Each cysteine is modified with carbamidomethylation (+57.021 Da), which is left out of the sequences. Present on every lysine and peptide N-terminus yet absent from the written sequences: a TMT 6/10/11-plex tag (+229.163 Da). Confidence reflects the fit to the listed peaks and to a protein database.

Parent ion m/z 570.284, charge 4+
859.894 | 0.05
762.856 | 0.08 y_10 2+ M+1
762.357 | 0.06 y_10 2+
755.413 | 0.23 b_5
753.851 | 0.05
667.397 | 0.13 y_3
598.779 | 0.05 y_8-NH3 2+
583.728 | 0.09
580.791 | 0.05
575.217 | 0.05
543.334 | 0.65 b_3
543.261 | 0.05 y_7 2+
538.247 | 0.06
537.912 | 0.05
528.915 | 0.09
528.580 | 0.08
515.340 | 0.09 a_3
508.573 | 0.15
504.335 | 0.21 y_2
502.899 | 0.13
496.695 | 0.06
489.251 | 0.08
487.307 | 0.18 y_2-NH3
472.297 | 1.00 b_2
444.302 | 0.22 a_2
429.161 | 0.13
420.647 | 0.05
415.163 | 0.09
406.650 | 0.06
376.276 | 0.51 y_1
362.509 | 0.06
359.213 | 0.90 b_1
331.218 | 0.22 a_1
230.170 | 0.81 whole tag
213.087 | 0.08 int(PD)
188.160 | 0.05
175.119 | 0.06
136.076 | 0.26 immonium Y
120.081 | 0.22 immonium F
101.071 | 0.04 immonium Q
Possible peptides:
1. ELAPDFYQPGPEYQK with a calcium ion in place of two protons (+37.947 Da); the site is not settled (confidence 90%)
From protein: Junctophilin-2 (Jph2, Q9ET78)
Organism: Mus musculus
Neutral mass: 2277.107 Da

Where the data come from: The origin of the sample is Mus musculus. The sample: strain: C57BL/6 background; material: tibialis anterior muscle; health: mixed: healthy and Duchenne muscular dystrophy models; time: 16 weeks of age; multiplexed genotypes: wild type, mdx, mdx52 (3 mice each); fraction: IEF fraction 21. Enzyme: trypsin. Setup: Q Exactive, HCD.